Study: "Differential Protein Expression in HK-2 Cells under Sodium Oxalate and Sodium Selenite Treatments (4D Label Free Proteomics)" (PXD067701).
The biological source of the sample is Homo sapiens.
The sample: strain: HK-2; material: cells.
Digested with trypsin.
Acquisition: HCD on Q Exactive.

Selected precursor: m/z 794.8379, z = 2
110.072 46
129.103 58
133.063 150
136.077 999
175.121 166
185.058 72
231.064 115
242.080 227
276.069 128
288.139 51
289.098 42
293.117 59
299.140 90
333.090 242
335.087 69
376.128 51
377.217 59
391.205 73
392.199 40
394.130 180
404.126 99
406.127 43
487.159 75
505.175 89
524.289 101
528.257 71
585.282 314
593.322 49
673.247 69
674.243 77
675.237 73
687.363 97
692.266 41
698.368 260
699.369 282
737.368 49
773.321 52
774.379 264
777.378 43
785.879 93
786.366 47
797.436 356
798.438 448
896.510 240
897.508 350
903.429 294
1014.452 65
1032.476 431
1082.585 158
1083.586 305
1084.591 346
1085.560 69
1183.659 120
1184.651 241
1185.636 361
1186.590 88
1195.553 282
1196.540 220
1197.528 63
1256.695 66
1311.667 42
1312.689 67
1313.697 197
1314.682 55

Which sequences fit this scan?
DDYYEESYFTTR (confidence 99%)

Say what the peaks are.
136.077 -> immonium Y; 1032.476 -> y8; 903.429 -> y7; 774.379 -> y6; 394.130 -> b3; 175.121 -> y1; 231.064 -> b2; 524.289 -> y4; 377.217 -> y3

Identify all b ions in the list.
b2 and b3.

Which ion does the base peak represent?
The peak at m/z 136.077 is immonium Y: the immonium ion of tyrosine.

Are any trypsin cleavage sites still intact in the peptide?
None were missed.

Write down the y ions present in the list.
y1, y3, y4, y6, y7 and y8.